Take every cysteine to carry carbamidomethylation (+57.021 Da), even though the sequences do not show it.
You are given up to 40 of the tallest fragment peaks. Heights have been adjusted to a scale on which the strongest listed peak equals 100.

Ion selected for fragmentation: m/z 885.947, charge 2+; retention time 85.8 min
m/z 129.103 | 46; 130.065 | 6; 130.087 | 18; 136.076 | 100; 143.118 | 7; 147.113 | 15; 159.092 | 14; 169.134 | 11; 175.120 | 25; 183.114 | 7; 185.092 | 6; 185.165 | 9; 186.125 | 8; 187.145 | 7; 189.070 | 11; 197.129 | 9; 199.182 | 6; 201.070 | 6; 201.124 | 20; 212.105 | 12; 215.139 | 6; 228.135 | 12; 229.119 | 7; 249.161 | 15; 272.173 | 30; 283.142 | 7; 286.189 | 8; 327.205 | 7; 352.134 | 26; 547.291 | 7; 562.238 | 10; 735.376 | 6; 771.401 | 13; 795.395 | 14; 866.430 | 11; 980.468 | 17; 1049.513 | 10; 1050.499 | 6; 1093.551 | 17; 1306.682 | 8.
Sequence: MGYLNVINAGGYEEIK
Reliability: high, 99%
Mods: none | Theoretical neutral mass: 1769.8658 Da | Explained intensity: 54% | Cleavages seen: 8 of 15 | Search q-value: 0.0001 | Source protein: Strongly similar to rhodanese sulfur transferase and phage shock protein pspE (pspE, Q1Q340) | Protein's organism: Kuenenia stuttgartiensis | Precursor neutral mass: 1769.879 Da | Order not shown by the fragments: M1-G2, N5-V6, G10-I15
Fragment annotation: 129.103 [y1-H2O], 130.087 [y1-NH3], 136.076 [Y immonium], 147.113 [y1], 189.070 [b2], 228.135 [int. LN], 327.205 [int. LNV], 352.134 [b3], 562.238 [b5-NH3], 795.395 [y7], 866.430 [y8], 980.468 [y9], 1093.551 [y10], 1306.682 [y12]

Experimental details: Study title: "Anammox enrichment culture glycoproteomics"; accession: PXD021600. Species listed for the study: Candidatus Kuenenia stuttgartensis and Candidatus Brocadia sapporoensis. Experimental condition: material: enrichment culture biomass. Enzymatic digestion was performed using trypsin. Acquisition: HCD on Q Exactive.